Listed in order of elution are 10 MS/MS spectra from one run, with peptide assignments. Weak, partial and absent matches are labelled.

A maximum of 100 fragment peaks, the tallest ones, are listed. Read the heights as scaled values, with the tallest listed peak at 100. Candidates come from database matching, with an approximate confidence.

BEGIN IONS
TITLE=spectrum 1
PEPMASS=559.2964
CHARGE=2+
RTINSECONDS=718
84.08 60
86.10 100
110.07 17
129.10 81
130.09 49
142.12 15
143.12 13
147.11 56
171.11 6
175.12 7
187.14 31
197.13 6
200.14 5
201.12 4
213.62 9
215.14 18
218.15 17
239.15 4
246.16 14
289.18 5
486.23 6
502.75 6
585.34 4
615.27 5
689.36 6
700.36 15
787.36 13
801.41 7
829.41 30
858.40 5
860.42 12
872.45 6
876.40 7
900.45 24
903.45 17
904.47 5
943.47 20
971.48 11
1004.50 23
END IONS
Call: ITVDRDEAAK (almost certain, 99%)
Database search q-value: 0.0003
Peak assignments:
y1 147.11
y2 218.15
y3 289.18
y6 689.36
y8 903.45
y9 1004.50
y9++ 502.75
b2 215.14
b5 585.34
b6 700.36
b7 829.41
b8 900.45
b9 971.48
y1-H2O 129.10
y1-NH3 130.09
y2-H2O 200.14
y2-NH3 201.12
y7-NH3 787.36
b2-H2O 197.13
a2 187.14
a7 801.41
a8 872.45
int VDRD 486.23
immonium K-NH3 84.08
immonium L/I 86.10

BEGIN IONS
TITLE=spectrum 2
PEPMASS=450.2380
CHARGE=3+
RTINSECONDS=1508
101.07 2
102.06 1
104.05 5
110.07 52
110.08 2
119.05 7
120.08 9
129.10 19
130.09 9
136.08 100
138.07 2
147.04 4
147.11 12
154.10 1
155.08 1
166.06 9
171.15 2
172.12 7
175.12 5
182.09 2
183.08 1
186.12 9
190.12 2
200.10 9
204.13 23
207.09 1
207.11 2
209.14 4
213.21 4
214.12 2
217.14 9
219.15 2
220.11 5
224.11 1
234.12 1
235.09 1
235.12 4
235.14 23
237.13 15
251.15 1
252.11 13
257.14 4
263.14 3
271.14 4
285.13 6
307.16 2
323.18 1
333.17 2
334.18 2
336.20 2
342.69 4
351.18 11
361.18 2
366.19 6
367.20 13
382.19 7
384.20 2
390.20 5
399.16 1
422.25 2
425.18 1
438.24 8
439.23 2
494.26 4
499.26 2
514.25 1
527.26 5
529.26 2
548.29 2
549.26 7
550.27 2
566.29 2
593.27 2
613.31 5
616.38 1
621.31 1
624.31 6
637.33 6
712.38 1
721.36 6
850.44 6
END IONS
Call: YVVHNVAQAYGK (almost certain, 99%)
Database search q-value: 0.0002
Peak assignments:
y1 147.11
y2 204.13
y3 367.20
y4 438.24
y5 566.29
y6 637.33
y8 850.44
y9++ 494.26
b2 263.14
b4 499.26
b5 613.31
b5++ 307.16
b6 712.38
y1-H2O 129.10
y1-NH3 130.09
y2-H2O 186.12
y5-NH3 549.26
a2 235.14
int AQ 200.10
int VH-CO 209.14
int NV 214.12
int HN-CO 224.11
int VH 237.13
int HN 252.11
int AQA 271.14
int VVH 336.20
int VHN 351.18
immonium Q 101.07
immonium H 110.07
immonium Y 136.08
Further peaks fit a co-eluting peptide: MIHFVPPHNEK (3+), giving b3 382.19, y3 390.20, y4 527.26, b4 529.26, y5 624.31, y6 721.36

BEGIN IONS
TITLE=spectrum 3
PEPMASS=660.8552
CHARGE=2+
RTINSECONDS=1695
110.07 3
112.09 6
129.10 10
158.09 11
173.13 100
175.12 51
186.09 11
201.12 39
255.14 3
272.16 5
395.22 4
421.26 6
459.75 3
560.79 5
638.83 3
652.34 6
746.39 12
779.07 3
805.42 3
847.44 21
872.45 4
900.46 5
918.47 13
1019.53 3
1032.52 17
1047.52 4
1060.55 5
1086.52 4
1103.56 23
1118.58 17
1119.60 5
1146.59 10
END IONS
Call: SIANATGREFVR (highly likely, 90%)
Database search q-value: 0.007
Peak assignments:
y1 175.12
y3 421.26
y10++ 560.79
b2 201.12
b3 272.16
b9 900.46
b10 1047.52
b11 1146.59
y1-NH3 158.09
y6-NH3 746.39
y7-NH3 847.44
y8-NH3 918.47
y8-NH3++ 459.75
y9-NH3 1032.52
y10-NH3 1103.56
a2 173.13
a9 872.45
a10 1019.53
prec-NH3++ 652.34
int AN 186.09
immonium R-NH3 112.09

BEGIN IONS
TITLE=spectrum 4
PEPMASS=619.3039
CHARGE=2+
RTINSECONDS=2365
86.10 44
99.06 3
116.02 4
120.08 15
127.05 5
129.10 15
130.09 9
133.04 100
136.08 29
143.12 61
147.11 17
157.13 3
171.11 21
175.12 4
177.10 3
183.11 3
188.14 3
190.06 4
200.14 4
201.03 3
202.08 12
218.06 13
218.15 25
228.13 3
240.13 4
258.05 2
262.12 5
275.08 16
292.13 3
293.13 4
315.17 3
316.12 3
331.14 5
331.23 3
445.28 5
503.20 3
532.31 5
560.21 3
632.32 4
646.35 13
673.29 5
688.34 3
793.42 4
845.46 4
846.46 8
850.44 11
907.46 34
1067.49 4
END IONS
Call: GLC(cam)GGFNSNIAK (almost certain, 99%)
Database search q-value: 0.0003
Peak assignments:
y1 147.11
y2 218.15
y3 331.23
y4 445.28
y5 532.31
y6 646.35
y7 793.42
y8 850.44
y9 907.46
y10 1067.49
b2 171.11
b3 331.14
y1-H2O 129.10
y1-NH3 130.09
y2-H2O 200.14
y6-NH3++ 315.17
a2 143.12
int C(cam)G-CO 190.06
int NS 202.08
int C(cam)G 218.06
int NI 228.13
int FN 262.12
int C(cam)GG 275.08
int NSN 316.12
immonium L/I 86.10
immonium F 120.08
immonium C(cam) 133.04

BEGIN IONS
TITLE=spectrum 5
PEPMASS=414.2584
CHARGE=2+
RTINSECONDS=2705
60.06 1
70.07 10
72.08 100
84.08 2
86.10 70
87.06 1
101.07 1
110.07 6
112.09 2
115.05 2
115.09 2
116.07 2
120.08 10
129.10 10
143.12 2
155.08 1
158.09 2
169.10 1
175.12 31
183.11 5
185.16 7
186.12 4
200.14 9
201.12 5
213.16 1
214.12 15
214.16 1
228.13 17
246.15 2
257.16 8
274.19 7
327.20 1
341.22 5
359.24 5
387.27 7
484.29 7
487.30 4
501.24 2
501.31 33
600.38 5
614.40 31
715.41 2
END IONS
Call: GGVLNIVR (almost certain, 99%)
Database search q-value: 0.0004
Peak assignments:
y1 175.12
y2 274.19
y3 387.27
y4 501.31
y5 614.40
b2 115.05
b3 214.12
b4 327.20
y1-NH3 158.09
y2-NH3 257.16
y4-NH3 484.29
a2 87.06
a3 186.12
int VL-CO 185.16
int LN-CO 200.14
int VL 213.16
int LN 228.13
int LNI 341.22
immonium V 72.08
immonium L/I 86.10
immonium R-NH3 112.09

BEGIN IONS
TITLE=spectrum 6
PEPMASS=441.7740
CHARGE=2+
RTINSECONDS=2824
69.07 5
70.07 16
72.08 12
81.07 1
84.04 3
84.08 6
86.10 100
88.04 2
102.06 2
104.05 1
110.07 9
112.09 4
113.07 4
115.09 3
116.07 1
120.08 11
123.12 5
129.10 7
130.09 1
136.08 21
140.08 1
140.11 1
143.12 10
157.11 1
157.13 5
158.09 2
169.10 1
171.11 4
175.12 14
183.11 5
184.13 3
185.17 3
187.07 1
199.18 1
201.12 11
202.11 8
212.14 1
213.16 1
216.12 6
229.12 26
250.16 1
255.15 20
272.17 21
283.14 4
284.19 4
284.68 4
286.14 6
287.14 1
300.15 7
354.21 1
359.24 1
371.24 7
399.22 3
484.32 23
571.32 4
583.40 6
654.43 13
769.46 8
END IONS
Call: IDAVLVPR (more likely than not, 65%); LDAVLVPR (less likely, 35%)
Peak assignments for the leading candidate:
y1 175.12
y2 272.17
y3 371.24
y4 484.32
y5 583.40
y6 654.43
y7 769.46
b2 229.12
b3 300.15
b4 399.22
y1-H2O 157.11
y1-NH3 158.09
y2-NH3 255.15
y3-NH3 354.21
a2 201.12
int AV-CO 143.12
int AV 171.11
int VL-CO 185.17
int DA 187.07
int VL 213.16
int AVL 284.19
int DAV 286.14
immonium P 70.07
immonium V 72.08
immonium L/I 86.10
immonium D 88.04
immonium R-NH3 112.09

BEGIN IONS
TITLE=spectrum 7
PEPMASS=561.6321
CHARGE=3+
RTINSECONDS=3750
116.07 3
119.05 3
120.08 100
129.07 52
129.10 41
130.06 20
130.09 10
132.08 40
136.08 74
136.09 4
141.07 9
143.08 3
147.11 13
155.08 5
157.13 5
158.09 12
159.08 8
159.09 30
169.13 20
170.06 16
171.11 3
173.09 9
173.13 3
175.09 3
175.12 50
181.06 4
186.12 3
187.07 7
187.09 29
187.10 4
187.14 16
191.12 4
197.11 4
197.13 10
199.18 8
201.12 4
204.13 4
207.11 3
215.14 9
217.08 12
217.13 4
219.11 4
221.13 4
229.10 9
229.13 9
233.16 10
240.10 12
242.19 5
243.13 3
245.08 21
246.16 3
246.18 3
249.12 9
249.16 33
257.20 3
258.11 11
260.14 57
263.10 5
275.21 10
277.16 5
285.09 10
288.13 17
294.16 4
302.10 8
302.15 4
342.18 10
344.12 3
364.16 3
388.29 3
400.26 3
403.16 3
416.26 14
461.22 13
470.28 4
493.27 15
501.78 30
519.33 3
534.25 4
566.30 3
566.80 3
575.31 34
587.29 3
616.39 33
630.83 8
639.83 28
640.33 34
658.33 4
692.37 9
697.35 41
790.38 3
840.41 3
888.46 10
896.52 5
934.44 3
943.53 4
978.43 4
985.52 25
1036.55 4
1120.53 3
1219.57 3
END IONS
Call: YIEQIGTFDPMLKK (almost certain, 99%)
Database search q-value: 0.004
Peak assignments:
y1 147.11
y2 275.21
y3 388.29
y4 519.33
y5 616.39
y9 1036.55
y10++ 575.31
b2 277.16
b4 534.25
y1-H2O 129.10
y1-NH3 130.09
y2-H2O 257.20
y10-H2O++ 566.30
y10-NH3++ 566.80
y11-NH3++ 630.83
a2 249.16
int PML 342.18
int DPM 344.12
int PMLK 470.28
immonium F 120.08
immonium Y 136.08

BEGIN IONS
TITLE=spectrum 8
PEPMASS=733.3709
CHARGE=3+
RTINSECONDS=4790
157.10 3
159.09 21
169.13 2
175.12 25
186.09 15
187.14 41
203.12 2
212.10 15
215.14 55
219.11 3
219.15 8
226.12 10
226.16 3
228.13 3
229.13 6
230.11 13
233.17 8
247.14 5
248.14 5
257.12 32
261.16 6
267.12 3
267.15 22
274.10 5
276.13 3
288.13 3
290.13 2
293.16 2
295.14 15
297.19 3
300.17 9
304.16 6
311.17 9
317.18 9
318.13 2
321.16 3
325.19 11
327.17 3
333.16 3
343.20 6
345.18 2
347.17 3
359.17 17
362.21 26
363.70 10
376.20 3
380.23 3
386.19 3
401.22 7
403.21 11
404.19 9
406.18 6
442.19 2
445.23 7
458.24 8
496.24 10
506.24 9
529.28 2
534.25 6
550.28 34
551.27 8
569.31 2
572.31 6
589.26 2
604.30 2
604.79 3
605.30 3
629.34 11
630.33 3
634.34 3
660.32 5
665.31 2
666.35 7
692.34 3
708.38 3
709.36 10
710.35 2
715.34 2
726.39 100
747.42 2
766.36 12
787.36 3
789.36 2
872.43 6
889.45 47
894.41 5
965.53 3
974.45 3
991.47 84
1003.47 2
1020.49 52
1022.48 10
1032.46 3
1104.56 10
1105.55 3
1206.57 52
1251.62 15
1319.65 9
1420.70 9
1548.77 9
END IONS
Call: AGQFFVGATLWMYPGPKGDR (highly likely, 90%)
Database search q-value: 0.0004
Peak assignments:
y1 175.12
y3 347.17
y5 572.31
y6 629.34
y7 726.39
y7++ 363.70
y8 889.45
y8++ 445.23
y9 1020.49
y10 1206.57
y11 1319.65
y12 1420.70
y14 1548.77
b3 257.12
b4 404.19
y4-NH3 458.24
y7-H2O 708.38
y7-NH3 709.36
y8-NH3 872.43
y9-NH3 1003.47
b4-H2O 386.19
a3 229.13
a4 376.20
int VG 157.10
int GQ 186.09
int GAT-H2O 212.10
int FV-CO 219.15
int PK 226.16
int VGA 228.13
int GAT 230.11
int FV 247.14
int QF-CO 248.14
int FF-CO 267.15
int QF 276.13
int WM-CO 290.13
int FF 295.14
int LW 300.17
int FVG 304.16
int WM 318.13
int GQF 333.16
int GATL 343.20
int PGPK 380.23
int TLW 401.22
immonium W 159.09
Further peaks fit a co-eluting peptide: TLFLPQTDFPMR (2+), giving b2 215.14, b3 362.21, y3 403.21, y4 550.28, y6 766.36, y7 894.41, y8 991.47, y10 1251.62

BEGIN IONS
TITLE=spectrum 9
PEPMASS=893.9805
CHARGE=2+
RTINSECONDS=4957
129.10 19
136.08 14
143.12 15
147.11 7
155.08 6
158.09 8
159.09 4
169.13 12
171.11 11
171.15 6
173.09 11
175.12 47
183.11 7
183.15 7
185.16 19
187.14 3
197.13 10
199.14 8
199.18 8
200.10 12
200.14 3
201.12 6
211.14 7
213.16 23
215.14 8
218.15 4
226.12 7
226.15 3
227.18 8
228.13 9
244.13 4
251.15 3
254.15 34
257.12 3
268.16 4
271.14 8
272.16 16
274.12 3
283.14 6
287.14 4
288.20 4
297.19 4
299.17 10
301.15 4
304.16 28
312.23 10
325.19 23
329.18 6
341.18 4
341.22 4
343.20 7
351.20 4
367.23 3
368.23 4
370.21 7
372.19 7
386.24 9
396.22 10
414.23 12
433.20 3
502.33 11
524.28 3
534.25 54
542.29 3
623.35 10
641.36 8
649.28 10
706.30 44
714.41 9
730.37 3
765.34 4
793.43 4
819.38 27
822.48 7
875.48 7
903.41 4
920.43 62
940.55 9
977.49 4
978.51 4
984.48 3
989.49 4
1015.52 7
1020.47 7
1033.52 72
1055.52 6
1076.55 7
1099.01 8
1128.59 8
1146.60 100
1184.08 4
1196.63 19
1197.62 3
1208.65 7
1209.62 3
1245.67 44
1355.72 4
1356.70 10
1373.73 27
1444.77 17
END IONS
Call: GLTAAQVLLTLGDTEER (almost certain, 99%)
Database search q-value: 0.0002
Peak assignments:
y1 175.12
y2 304.16
y3 433.20
y4 534.25
y5 649.28
y6 706.30
y7 819.38
y8 920.43
y9 1033.52
y10 1146.60
y11 1245.67
y12 1373.73
y13 1444.77
b2 171.11
b3 272.16
b4 343.20
b5 414.23
b6 542.29
b7 641.36
y1-NH3 158.09
y2-NH3 287.14
y8-NH3 903.41
y10-H2O 1128.59
y12-H2O 1355.72
y12-NH3 1356.70
b3-H2O 254.15
b4-H2O 325.19
b5-H2O 396.22
b6-H2O 524.28
a2 143.12
a5 386.24
int TA-H2O 155.08
int TA 173.09
int VL-CO 185.16
int LT-CO 187.14
int LT-H2O 197.13
int LL-CO 199.18
int AQ 200.10
int QV-CO 200.14
int VL 213.16
int LT 215.14
int TAA-H2O 226.12
int LL 227.18
int QV 228.13
int TAA 244.13
int AAQ 271.14
int AQV 299.17
int QVL 341.22
int AAQV 370.21
int TAAQ 372.19

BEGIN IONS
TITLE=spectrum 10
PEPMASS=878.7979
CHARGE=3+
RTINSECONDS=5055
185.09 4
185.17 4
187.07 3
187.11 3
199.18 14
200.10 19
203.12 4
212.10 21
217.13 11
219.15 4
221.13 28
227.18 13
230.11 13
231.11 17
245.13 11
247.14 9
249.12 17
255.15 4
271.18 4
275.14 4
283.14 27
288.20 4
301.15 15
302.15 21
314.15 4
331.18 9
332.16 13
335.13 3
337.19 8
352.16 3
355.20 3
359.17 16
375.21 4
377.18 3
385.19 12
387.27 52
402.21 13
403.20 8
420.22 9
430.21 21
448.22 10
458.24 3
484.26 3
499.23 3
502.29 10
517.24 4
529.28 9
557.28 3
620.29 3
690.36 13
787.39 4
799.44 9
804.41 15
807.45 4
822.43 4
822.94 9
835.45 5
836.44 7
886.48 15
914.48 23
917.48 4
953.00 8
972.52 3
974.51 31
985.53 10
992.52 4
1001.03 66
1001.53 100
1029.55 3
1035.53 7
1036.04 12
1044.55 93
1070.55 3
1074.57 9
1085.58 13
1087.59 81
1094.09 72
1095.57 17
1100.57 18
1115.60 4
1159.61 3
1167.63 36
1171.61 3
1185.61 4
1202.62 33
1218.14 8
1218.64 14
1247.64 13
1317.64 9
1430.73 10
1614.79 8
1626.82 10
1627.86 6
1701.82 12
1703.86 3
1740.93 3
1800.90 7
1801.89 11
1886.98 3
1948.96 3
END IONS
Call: AGATFVSPFIGRLDDIGLNGMDVIR (almost certain, 99%)
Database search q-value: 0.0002
Peak assignments:
y2 288.20
y3 387.27
y6 690.36
y7 804.41
y8 917.48
y9 974.51
y10 1087.59
y11 1202.62
y12 1317.64
y13 1430.73
y15++ 822.43
y18++ 1001.03
y19++ 1044.55
y20++ 1094.09
y21++ 1167.63
y22++ 1218.14
b3 200.10
b4 301.15
b5 448.22
b20++ 1001.53
y2-NH3 271.18
y7-NH3 787.39
y11-NH3 1185.61
y15-NH3 1626.82
y17-NH3 1886.98
y19-H2O++ 1035.53
y19-NH3++ 1036.04
y20-NH3++ 1085.58
b4-H2O 283.14
b5-H2O 430.21
b6-H2O 529.28
b20-H2O++ 992.52
a5 420.22
int SP 185.09
int VS 187.11
int GAT-H2O 212.10
int PF-CO 217.13
int FV-CO 219.15
int TF-CO 221.13
int GAT 230.11
int TF-H2O 231.11
int PF 245.13
int FV 247.14
int TF 249.12
int SPF-H2O 314.15
int SPF 332.16
int GATF 377.18
y22++ M+1 1218.64

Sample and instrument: The sample was obtained from Hyphomicrobium sp. MC8b. Conditions of this sample: strain: MC8b; material: cells; medium: mineral minimal medium; time: exponential phase; genome: PRJEB40967. The proteins underwent trypsin digestion. The peptides were measured on Q Exactive HF.